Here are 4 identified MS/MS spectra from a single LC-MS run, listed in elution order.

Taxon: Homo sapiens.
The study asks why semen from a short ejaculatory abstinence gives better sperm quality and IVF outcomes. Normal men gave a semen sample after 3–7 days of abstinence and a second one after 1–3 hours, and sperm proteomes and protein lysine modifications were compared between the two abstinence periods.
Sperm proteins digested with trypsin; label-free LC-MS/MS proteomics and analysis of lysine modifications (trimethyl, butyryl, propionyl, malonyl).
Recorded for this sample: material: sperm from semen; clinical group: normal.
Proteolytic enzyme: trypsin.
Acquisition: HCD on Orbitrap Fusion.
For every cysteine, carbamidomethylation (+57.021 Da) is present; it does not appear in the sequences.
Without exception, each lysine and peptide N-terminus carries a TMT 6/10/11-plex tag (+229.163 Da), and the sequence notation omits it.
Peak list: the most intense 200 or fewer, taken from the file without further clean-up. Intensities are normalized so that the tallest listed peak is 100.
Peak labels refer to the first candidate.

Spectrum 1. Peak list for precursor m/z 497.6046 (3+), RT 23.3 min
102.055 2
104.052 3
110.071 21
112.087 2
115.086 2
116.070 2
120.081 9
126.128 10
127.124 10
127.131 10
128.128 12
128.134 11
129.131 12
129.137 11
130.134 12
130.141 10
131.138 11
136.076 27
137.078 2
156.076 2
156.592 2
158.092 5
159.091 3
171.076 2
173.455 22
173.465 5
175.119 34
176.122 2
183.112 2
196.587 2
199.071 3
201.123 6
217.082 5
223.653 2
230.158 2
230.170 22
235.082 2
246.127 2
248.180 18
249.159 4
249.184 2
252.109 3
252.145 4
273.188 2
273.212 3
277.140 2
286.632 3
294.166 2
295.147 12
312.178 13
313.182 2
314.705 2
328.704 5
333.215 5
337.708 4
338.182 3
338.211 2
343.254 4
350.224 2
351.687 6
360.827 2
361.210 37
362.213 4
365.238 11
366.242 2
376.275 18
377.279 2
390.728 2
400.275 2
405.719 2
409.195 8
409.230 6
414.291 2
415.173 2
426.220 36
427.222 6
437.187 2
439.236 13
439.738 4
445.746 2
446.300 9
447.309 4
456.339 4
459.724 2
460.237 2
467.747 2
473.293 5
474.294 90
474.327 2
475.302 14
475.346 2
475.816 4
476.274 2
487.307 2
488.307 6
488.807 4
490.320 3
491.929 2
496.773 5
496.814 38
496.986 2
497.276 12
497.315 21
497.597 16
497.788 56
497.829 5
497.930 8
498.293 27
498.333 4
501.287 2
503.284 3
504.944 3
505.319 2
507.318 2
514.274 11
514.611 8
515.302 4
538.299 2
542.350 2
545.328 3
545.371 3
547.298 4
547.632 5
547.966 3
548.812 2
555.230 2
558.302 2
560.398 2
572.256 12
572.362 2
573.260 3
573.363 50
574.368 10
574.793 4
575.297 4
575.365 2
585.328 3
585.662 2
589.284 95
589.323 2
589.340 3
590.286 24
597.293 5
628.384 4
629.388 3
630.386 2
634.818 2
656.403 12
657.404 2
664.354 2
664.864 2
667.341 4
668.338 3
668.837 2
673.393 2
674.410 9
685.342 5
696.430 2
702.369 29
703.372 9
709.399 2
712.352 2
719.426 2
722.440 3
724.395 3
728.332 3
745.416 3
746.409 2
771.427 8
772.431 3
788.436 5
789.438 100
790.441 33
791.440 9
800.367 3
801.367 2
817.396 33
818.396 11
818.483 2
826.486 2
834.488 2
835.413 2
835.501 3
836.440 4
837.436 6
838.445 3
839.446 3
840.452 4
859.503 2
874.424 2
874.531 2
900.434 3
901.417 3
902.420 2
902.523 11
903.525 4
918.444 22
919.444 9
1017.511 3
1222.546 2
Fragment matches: M immonium 104.052 | H immonium 110.071 | R-NH3 immonium 112.087 | reporter 126.128 | reporter 127.124 | reporter 127.131 | reporter 128.128 | reporter 128.134 | reporter 129.131 | reporter 129.137 | reporter 130.134 | reporter 130.141 | reporter 131.138 | Y immonium 136.076 | Y immonium 13C 137.078 | y2^2 156.592 | y1-NH3 158.092 | y1 175.119 | y1 13C 176.122 | internal VT-H2O 183.112 | internal TD-H2O 199.071 | internal VT 201.123 | internal TD 217.082 | cleaved tag 230.170 | internal NH 252.109 | y4-NH3^2 286.632 | y2-H2O 294.166 | y4^2 295.147 | y2 312.178 | y2 13C 313.182 | a1 333.215 | y5^2 351.687 | b1 361.210 | b1 13C 362.213 | internal YNH 415.173 | y3 426.220 | y3 13C 427.222 | a2 446.300 | y7^2 459.724 | b2 474.294 | b2 13C 475.302 | prec-NH3^3 491.929 | a3 545.371 | y4-NH3 572.256 | y4-NH3 13C 573.260 | b3 573.363 | b3 13C 574.368 | y4 589.284 | y4 13C 590.286 | b4-H2O 656.403 | b4-H2O 13C 657.404 | b4 674.410 | y5-NH3 685.342 | y5 702.369 | y5 13C 703.372 | b5-H2O 771.427 | b5-H2O 13C 772.431 | b5 789.438 | b5 13C 790.441 | b5 13C2 791.440 | y6-NH3 800.367 | y6-NH3 13C 801.367 | y6 817.396 | y6 13C 818.396 | a6 874.531 | y7-H2O 900.434 | y7-NH3 901.417 | y7-NH3 13C 902.420 | b6 902.523 | b6 13C 903.525 | y7 918.444 | y7 13C 919.444 | y8 1017.511
Candidates, best first:
#1 MIVTDIYNHR, near certain, 99%
Matched intensity: 63%
Backbone bonds with an ion: 9 of 9
Neutral mass: 1489.792 Da

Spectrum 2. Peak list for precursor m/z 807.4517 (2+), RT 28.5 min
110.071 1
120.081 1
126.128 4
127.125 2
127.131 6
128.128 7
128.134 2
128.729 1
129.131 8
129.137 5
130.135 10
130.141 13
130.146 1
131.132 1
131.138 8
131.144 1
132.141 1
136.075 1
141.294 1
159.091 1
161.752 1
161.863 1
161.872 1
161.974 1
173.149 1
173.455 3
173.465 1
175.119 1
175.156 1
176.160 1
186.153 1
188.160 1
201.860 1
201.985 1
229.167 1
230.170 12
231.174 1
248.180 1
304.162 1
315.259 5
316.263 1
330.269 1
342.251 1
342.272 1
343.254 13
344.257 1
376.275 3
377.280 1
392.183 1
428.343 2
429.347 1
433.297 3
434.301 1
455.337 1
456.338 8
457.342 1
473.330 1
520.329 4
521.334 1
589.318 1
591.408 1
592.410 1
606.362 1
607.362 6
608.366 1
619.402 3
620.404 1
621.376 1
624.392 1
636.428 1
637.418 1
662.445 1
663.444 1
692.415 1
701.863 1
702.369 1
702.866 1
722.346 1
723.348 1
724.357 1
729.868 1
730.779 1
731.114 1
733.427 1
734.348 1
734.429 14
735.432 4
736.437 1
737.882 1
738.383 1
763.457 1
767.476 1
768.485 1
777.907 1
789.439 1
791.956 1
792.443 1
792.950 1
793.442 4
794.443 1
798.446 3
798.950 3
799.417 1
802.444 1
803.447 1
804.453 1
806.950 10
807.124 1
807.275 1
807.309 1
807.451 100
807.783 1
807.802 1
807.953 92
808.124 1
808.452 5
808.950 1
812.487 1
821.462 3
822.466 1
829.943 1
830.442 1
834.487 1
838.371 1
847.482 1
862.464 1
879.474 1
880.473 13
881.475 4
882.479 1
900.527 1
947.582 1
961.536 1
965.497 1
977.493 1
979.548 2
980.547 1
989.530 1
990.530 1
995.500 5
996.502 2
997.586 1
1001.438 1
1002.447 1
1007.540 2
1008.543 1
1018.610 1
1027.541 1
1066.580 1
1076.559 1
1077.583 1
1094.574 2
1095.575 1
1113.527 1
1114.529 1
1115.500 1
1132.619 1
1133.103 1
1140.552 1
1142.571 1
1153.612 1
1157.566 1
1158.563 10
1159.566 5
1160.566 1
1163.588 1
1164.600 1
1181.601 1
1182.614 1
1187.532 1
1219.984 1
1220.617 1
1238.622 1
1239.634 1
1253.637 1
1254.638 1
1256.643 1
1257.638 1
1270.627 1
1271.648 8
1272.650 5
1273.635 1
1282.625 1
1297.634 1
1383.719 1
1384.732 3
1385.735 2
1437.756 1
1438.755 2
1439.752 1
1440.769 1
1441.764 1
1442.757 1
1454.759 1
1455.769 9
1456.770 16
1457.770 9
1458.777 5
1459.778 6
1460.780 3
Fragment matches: reporter 126.128 | reporter 127.125 | reporter 127.131 | reporter 128.128 | reporter 128.134 | reporter 129.131 | reporter 129.137 | reporter 130.135 | reporter 130.141 | reporter 130.146 | reporter 131.132 | reporter 131.138 | reporter 131.144 | reporter 13C 132.141 | Y immonium 136.075 | W immonium 159.091 | cleaved tag 230.170 | cleaved tag 13C 231.174 | a1 315.259 | a1 13C 316.263 | b1 343.254 | b1 13C 344.257 | y1 376.275 | y1 13C 377.280 | internal IYD 392.183 | a2 428.343 | a2 13C 429.347 | y2 433.297 | y2 13C 434.301 | b2 456.338 | b2 13C 457.342 | y3 520.329 | y3 13C 521.334 | a3 591.408 | a3 13C 592.410 | y4 607.362 | y4 13C 608.366 | b3 619.402 | b3 13C 620.404 | b4 734.429 | b4 13C 735.432 | b4 13C2 736.437 | y5 793.442 | y5 13C 794.443 | prec-H2O^2 798.446 | prec-H2O^2 13C 798.950 | b5-H2O 803.447 | b5-H2O 13C 804.453 | prec^2 807.451 | prec^2 13C 807.953 | prec^2 13C2 808.452 | prec^2 13C3 808.950 | b5 821.462 | b5 13C 822.466 | y6-H2O 862.464 | y6 880.473 | y6 13C 881.475 | y6 13C2 882.479 | y7-H2O 977.493 | a6 979.548 | a6 13C 980.547 | b6-H2O 989.530 | b6-H2O 13C 990.530 | y7 995.500 | y7 13C 996.502 | b6 1007.540 | b6 13C 1008.543 | a7 1066.580 | b7-H2O 1076.559 | b7 1094.574 | b7 13C 1095.575 | y8-H2O 1140.552 | a8 1153.612 | y8 1158.563 | y8 13C 1159.566 | y8 13C2 1160.566 | b8-H2O 1163.588 | b8-H2O 13C 1164.600 | b8 1181.601 | b8 13C 1182.614 | b9-H2O 1220.617 | b9 1238.622 | b9 13C 1239.634 | y9-H2O 1253.637 | y9-H2O 13C 1254.638 | y9 1271.648 | y9 13C 1272.650
Candidates, best first:
#1 LIYDSWSSGK, near certain, 99%
Matched intensity: 80%
Backbone bonds with an ion: 9 of 9
Neutral mass: 1612.889 Da

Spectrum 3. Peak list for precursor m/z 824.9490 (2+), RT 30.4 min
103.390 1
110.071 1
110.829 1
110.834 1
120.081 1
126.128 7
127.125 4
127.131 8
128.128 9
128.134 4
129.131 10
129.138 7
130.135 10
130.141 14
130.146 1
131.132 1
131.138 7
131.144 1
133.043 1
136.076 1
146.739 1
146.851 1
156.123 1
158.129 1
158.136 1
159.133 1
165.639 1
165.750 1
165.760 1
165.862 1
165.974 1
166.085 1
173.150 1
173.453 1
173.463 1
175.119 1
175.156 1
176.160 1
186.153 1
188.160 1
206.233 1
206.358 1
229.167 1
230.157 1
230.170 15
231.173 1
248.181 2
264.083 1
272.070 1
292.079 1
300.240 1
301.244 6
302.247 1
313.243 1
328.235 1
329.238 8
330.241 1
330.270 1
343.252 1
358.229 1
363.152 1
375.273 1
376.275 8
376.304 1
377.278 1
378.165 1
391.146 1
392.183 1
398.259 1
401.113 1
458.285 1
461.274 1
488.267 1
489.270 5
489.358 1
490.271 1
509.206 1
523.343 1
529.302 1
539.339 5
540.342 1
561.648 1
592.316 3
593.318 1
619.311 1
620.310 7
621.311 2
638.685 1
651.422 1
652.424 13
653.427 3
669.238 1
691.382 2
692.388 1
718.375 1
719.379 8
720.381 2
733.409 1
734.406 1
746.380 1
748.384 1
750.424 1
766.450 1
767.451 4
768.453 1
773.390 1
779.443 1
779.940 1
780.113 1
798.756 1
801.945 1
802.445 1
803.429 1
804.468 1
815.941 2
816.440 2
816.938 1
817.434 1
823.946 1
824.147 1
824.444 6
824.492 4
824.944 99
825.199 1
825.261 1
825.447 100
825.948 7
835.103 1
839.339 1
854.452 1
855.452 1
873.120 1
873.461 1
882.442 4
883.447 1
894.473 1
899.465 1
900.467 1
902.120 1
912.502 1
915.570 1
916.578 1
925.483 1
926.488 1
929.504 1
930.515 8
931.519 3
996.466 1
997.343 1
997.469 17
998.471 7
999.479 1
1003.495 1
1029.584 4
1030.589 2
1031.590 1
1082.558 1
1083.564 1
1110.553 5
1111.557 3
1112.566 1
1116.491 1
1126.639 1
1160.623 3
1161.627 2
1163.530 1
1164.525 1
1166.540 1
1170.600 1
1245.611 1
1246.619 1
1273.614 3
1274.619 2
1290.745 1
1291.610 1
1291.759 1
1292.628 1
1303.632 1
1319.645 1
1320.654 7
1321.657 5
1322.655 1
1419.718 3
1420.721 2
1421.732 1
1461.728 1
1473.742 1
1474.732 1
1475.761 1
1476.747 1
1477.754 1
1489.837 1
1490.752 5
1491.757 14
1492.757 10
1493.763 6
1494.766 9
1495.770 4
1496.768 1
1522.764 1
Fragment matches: reporter 126.128 | reporter 127.125 | reporter 127.131 | reporter 128.128 | reporter 128.134 | reporter 129.131 | reporter 129.138 | reporter 130.135 | reporter 130.141 | reporter 130.146 | reporter 131.132 | reporter 131.138 | reporter 131.144 | C(cam) immonium 133.043 | Y immonium 136.076 | cleaved tag 230.170 | cleaved tag 13C 231.173 | internal CM-CO 264.083 | internal CM 292.079 | a1 301.244 | a1 13C 302.247 | b1 329.238 | b1 13C 330.241 | y1 376.275 | y1 13C 377.278 | internal VYD 378.165 | internal CMV 391.146 | internal YDL 392.183 | a2 461.274 | b2 489.270 | b2 13C 490.271 | internal MVYD 509.206 | y2 539.339 | y2 13C 540.342 | a3 592.316 | a3 13C 593.318 | b3 620.310 | b3 13C 621.311 | y3 652.424 | y3 13C 653.427 | a4 691.382 | a4 13C 692.388 | b4 719.379 | b4 13C 720.381 | y4-NH3 750.424 | y4 767.451 | y4 13C 768.453 | prec-H2O^2 815.941 | prec-NH3^2 816.440 | prec-NH3^2 13C 816.938 | prec-NH3^2 13C2 817.434 | prec^2 824.944 | prec^2 13C 825.447 | prec^2 13C2 825.948 | a5 854.452 | a5 13C 855.452 | b5 882.442 | b5 13C 883.447 | y5-H2O 912.502 | y5 930.515 | y5 13C 931.519 | b6 997.469 | b6 13C 998.471 | b6 13C2 999.479 | y6 1029.584 | y6 13C 1030.589 | y6 13C2 1031.590 | a7 1082.558 | a7 13C 1083.564 | b7 1110.553 | b7 13C 1111.557 | b7 13C2 1112.566 | y7 1160.623 | y7 13C 1161.627 | b8 1273.614 | b8 13C 1274.619 | y8-NH3 1303.632 | y8 1320.654 | y8 13C 1321.657 | y8 13C2 1322.655
Candidates, best first:
#1 VCMVYDLYK, near certain, 99%
Matched intensity: 82%
Backbone bonds with an ion: 8 of 8
Neutral mass: 1647.883 Da

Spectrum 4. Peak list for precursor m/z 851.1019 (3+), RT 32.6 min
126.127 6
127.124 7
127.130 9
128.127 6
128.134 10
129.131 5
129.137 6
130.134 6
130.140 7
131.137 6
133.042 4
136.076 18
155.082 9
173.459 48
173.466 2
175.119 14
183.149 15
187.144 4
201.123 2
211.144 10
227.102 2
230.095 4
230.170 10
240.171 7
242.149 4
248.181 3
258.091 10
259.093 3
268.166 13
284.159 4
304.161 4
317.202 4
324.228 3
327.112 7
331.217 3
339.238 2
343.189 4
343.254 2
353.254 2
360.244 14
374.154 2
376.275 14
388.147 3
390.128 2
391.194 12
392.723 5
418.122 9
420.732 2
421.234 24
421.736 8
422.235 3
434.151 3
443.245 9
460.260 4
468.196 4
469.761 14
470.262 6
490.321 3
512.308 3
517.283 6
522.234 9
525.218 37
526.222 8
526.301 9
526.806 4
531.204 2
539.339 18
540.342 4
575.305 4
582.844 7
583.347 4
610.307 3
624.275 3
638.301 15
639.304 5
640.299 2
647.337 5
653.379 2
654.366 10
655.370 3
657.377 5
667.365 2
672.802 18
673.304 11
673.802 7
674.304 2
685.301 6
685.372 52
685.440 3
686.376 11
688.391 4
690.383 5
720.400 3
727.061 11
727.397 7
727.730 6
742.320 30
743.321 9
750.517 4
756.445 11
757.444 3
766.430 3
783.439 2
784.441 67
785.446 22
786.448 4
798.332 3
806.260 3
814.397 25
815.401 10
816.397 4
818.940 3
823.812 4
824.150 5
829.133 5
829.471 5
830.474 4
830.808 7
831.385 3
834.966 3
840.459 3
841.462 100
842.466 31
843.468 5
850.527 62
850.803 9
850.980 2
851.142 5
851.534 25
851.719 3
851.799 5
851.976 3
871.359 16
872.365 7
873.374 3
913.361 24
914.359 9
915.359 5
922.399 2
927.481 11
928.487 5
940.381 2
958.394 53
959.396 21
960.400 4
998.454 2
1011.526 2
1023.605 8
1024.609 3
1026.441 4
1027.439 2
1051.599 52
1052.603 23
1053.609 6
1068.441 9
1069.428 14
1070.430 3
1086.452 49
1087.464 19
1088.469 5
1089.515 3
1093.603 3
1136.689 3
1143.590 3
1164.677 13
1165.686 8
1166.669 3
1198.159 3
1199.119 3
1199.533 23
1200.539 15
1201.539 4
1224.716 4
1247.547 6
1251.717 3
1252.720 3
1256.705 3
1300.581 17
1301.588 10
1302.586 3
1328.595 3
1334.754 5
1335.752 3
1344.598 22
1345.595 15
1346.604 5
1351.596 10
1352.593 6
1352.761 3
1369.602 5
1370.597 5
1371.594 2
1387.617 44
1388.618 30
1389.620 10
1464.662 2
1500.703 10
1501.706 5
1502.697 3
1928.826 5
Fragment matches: reporter 126.127 | reporter 127.124 | reporter 127.130 | reporter 128.127 | reporter 128.134 | reporter 129.131 | reporter 129.137 | reporter 130.134 | reporter 130.140 | reporter 131.137 | Y immonium 136.076 | internal GP 155.082 | y1 175.119 | internal PL-CO 183.149 | internal IS 201.123 | internal PL 211.144 | cleaved tag 230.170 | internal LQ 242.149 | internal PAV 268.166 | y2 304.161 | internal PLI 324.228 | b1 331.217 | y3 391.194 | b2 460.260 | internal PLIST 512.308 | b3 517.283 | y4 522.234 | a5 657.377 | b5-H2O 667.365 | y5 685.301 | b5 685.372 | b5 13C 686.376 | y6 742.320 | y6 13C 743.321 | a6 756.445 | a6 13C 757.444 | b6-H2O 766.430 | b6 784.441 | b6 13C 785.446 | b6 13C2 786.448 | b7 841.462 | b7 13C 842.466 | b7 13C2 843.468 | y7 871.359 | y7 13C 872.365 | y7 13C2 873.374 | y8-H2O 940.381 | y8 958.394 | y8 13C 959.396 | y8 13C2 960.400 | a9 1023.605 | a9 13C 1024.609 | b9 1051.599 | b9 13C 1052.603 | b9 13C2 1053.609 | y9-H2O 1068.441 | y9-NH3 1069.428 | y9-NH3 13C 1070.430 | y9 1086.452 | y9 13C 1087.464 | y9 13C2 1088.469 | a10 1136.689 | b10 1164.677 | b10 13C 1165.686 | y10 1199.533 | y10 13C 1200.539 | y10 13C2 1201.539 | b11 1251.717 | b11 13C 1252.720 | y11 1300.581 | y11 13C 1301.588 | y11 13C2 1302.586 | b12-H2O 1334.754 | b12-H2O 13C 1335.752 | b12 1352.761 | y12-H2O 1369.602 | y12-H2O 13C 1370.597 | y12-H2O 13C2 1371.594 | y12 1387.617 | y12 13C 1388.618 | y12 13C2 1389.620 | y13 1500.703 | y13 13C 1501.706 | y13 13C2 1502.697
Candidates, best first:
#1 TEGPAVGPLISTLQSEGYMSER, near certain, 99%
Matched intensity: 57%
Backbone bonds with an ion: 19 of 21
Neutral mass: 2550.284 Da